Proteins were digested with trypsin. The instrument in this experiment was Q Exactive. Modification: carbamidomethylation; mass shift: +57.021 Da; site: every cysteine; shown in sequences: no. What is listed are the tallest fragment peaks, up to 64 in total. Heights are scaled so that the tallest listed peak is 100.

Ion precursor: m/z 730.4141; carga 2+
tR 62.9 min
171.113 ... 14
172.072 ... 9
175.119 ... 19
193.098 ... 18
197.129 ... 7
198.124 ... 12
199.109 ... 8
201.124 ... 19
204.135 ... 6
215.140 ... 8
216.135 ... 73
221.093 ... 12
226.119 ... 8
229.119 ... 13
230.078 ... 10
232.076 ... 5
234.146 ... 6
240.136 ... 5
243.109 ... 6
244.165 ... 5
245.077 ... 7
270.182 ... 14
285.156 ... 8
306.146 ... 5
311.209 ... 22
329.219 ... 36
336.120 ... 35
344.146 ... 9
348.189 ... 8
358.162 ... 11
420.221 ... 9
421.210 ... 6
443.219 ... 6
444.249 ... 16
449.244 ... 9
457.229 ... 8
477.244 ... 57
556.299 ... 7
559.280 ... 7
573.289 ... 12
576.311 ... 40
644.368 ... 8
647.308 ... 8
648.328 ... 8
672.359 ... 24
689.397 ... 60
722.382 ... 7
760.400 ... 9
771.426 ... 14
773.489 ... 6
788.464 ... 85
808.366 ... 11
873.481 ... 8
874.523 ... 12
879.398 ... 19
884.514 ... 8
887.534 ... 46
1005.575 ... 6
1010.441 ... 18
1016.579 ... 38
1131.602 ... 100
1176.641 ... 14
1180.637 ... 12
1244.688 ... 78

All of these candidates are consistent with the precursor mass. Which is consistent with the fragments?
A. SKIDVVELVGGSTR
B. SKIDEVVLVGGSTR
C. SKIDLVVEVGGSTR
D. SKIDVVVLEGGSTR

B fits best. Tally of matched b and y ions: 13 for A, 17 for B, 11 for C and 9 for D.

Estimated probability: 0.99
Assignments:
y1 175.119
b2-H2O 198.124
b2-NH3 199.109
internal-ID-CO 201.124
b2 216.135
internal-ID 229.119
internal-DE 245.077
internal-LVG 270.182
b3-H2O 311.209
b3 329.219
internal-DEV 344.146
internal-IDE 358.162
y4 420.221
internal-DEVV 443.219
b4 444.249
internal-IDEV 457.229
y5 477.244
y6-NH3 559.280
b5 573.289
y6 576.311
a6 644.368
b6 672.359
y7 689.397
b7 771.426
y8 788.464
b8 884.514
y9 887.534
y10 1016.579
y11 1131.602
y12 1244.688